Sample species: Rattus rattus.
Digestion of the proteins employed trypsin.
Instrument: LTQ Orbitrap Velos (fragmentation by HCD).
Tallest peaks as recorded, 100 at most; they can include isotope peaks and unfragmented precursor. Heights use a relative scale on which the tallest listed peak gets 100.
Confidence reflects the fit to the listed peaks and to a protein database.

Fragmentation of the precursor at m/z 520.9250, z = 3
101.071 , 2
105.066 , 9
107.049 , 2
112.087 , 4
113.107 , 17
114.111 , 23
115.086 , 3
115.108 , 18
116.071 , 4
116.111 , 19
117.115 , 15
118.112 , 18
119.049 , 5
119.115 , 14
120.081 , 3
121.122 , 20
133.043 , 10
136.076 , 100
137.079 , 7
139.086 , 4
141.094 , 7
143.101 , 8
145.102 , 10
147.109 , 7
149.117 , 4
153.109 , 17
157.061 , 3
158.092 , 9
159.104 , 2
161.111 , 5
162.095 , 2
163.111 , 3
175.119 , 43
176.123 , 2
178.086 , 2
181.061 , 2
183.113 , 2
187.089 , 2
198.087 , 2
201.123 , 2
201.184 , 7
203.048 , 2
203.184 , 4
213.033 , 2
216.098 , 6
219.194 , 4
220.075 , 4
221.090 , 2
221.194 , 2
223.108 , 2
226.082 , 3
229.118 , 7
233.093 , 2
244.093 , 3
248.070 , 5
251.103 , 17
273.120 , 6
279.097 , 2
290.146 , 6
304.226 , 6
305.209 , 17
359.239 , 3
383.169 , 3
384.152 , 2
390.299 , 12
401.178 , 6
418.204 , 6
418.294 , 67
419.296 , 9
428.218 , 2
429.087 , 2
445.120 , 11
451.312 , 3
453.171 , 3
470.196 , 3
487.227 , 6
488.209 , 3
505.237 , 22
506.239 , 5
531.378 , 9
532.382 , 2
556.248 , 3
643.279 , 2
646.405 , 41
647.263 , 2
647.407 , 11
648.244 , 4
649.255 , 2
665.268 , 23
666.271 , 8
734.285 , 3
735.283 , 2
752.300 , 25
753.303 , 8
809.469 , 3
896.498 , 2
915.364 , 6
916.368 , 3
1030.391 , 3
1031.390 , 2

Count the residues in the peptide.
10 residues long.

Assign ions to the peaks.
[(175.119, "y1 +R"), (290.146, "y2 +D"), (418.204, "y3 +Q"), (505.237, "y4 +S"), (665.268, "y5 +C(cam)"), (752.300, "y6 +S"), (915.364, "y7 +Y"), (1030.391, "y8 +D"), (418.294, "b1 +(itraq8)-I"), (531.378, "b2 +L"), (646.405, "b3 +D"), (809.469, "b4 +Y"), (896.498, "b5 +S"), (158.092, "y1-NH3"), (273.120, "y2-NH3"), (401.178, "y3-NH3"), (487.227, "y4-H2O"), (488.209, "y4-NH3"), (647.263, "y5-H2O"), (648.244, "y5-NH3"), (734.285, "y6-H2O"), (390.299, "a1"), (198.087, "SQ-H2O internal"), (201.123, "LD-CO internal"), (216.098, "SQ internal"), (220.075, "SC(cam)-CO internal"), (223.108, "YS-CO internal"), (229.118, "LD internal"), (233.093, "YS-H2O internal"), (244.093, "QD internal"), (248.070, "SC(cam) internal"), (251.103, "YS internal"), (279.097, "DY internal"), (101.071, "Imm-Q"), (112.087, "Imm-R-NH3"), (133.043, "Imm-C(cam)"), (136.076, "Imm-Y"), (305.209, "tag ion"), (113.107, "tag reporter"), (114.111, "tag reporter"), (115.108, "tag reporter"), (116.111, "tag reporter"), (117.115, "tag reporter"), (118.112, "tag reporter"), (119.115, "tag reporter"), (121.122, "tag reporter"), (137.079, "Imm-Y M+1"), (176.123, "y1 M+1"), (419.296, "b1 M+1"), (506.239, "y4 M+1"), (532.382, "b2 M+1"), (647.407, "b3 M+1"), (649.255, "y5-NH3 M+1"), (666.271, "y5 M+1"), (735.283, "y6-H2O M+1"), (753.303, "y6 M+1"), (916.368, "y7 M+1"), (1031.390, "y8 M+1")]

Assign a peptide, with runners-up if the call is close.
(itraq8)-ILDYSC(cam)SQDR - 99%

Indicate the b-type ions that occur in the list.
b1, b2, b3, b4 and b5.

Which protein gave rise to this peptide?
ubiquitinyl hydrolase 1 (Usp9x, A0A0G2K2C7, Rattus norvegicus), residues 535 to 544 (shared; other genes: 1).

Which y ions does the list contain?
y1, y2, y3, y4, y5, y6, y7 and y8.